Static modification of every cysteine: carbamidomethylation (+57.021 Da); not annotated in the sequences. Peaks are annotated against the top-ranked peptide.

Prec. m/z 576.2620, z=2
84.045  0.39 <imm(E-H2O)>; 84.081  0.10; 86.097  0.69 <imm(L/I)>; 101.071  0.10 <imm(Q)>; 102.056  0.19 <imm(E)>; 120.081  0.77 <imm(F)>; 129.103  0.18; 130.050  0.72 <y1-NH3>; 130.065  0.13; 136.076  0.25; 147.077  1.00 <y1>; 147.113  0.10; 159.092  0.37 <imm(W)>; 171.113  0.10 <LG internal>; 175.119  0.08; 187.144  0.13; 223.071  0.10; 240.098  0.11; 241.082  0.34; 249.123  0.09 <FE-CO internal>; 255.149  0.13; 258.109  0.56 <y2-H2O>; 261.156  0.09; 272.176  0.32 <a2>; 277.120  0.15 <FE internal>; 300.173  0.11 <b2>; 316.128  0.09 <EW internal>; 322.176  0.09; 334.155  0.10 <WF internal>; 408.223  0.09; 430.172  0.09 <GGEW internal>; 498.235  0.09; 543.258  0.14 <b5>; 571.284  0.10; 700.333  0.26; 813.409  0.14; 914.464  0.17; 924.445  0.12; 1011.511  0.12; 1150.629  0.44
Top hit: WLGGEWFEQ
How sure: 0.90
Other contenders: nothing close
Modifications: none
Calculated monoisotopic mass: 1150.5084 Da
Precursor error: +0.9 ppm
Intensity explained: 64%
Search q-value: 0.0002
Protein match: Carboxypeptidase (SMACR_01911, A0A8S8ZX07)
Residues: 546-554
Species: Sordaria macrospora
Stretches of unproven order: W1-L2, G3-E5, W6-E8

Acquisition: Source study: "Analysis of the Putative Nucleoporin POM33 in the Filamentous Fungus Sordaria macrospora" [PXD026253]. The material is from Sordaria macrospora. Recorded for this sample: material: mycelium; medium: biomalt maize medium (BMM), liquid; time: 3 days growth; extract: anti-TagRFP-T pulldown, in-gel tryptic digest. Peptides were generated by digestion with trypsin. The mass spectrometer was Q Exactive HF. Note that fragments of known charge are reported as if singly charged.